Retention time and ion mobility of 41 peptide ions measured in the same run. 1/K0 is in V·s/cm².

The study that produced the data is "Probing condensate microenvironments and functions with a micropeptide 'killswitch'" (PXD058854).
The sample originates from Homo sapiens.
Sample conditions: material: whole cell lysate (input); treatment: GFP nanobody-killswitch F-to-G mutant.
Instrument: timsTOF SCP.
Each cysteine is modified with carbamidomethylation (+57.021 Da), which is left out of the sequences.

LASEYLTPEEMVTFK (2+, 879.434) RT 46.2 min; 1/K0 = 1.093
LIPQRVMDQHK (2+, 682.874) RT 17.5 min; 1/K0 = 0.988
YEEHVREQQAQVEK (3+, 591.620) RT 11.9 min; 1/K0 = 0.835
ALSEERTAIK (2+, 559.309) RT 13.8 min; 1/K0 = 0.889
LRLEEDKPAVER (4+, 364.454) RT 18.2 min; 1/K0 = 0.717
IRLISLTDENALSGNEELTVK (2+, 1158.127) RT 43.8 min; 1/K0 = 1.319
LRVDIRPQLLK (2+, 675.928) RT 33.8 min; 1/K0 = 0.997
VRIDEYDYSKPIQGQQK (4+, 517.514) RT 24.0 min; 1/K0 = 0.818
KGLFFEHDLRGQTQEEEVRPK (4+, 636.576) RT 26.9 min; 1/K0 = 0.876
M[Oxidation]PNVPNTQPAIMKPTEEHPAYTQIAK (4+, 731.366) RT 33.5 min; 1/K0 = 1.012
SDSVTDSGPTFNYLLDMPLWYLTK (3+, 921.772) RT 63.9 min; 1/K0 = 0.998
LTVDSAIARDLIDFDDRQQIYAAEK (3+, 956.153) RT 49.0 min; 1/K0 = 1.093
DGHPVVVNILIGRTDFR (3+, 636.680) RT 44.1 min; 1/K0 = 0.908
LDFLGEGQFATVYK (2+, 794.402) RT 46.8 min; 1/K0 = 1.056
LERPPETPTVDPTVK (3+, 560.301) RT 25.4 min; 1/K0 = 0.863
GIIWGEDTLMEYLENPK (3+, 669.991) RT 60.1 min; 1/K0 = 0.917
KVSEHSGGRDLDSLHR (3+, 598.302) RT 11.8 min; 1/K0 = 0.839
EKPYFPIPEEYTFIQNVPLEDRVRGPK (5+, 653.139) RT 48.3 min; 1/K0 = 0.891
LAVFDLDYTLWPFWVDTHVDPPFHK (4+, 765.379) RT 63.1 min; 1/K0 = 0.974
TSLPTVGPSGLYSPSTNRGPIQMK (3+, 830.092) RT 39.3 min; 1/K0 = 0.951
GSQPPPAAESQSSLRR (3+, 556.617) RT 13.6 min; 1/K0 = 0.877
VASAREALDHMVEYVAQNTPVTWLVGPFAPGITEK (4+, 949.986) RT 63.2 min; 1/K0 = 1.038
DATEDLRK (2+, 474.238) RT 11.7 min; 1/K0 = 0.811
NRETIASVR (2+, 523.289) RT 13.0 min; 1/K0 = 0.865
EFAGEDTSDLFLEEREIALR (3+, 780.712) RT 46.5 min; 1/K0 = 0.984
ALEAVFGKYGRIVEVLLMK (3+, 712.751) RT 60.3 min; 1/K0 = 0.963
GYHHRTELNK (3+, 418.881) RT 10.3 min; 1/K0 = 0.701
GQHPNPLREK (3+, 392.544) RT 11.2 min; 1/K0 = 0.707
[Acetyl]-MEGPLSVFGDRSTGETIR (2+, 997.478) RT 49.8 min; 1/K0 = 1.223
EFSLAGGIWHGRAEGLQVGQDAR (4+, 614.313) RT 40.5 min; 1/K0 = 0.914
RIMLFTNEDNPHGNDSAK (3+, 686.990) RT 25.6 min; 1/K0 = 0.919
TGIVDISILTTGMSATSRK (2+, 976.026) RT 48.3 min; 1/K0 = 1.240
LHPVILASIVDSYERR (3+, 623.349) RT 43.7 min; 1/K0 = 0.949
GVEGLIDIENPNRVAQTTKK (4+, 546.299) RT 33.9 min; 1/K0 = 0.804
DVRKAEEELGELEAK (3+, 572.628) RT 31.3 min; 1/K0 = 0.846
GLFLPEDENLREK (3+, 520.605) RT 34.4 min; 1/K0 = 0.789
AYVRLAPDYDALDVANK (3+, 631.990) RT 37.9 min; 1/K0 = 0.846
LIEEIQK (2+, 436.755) RT 22.9 min; 1/K0 = 0.777
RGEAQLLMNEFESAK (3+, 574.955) RT 39.3 min; 1/K0 = 0.837
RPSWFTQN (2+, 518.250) RT 26.5 min; 1/K0 = 0.822
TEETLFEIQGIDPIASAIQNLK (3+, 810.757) RT 62.5 min; 1/K0 = 1.058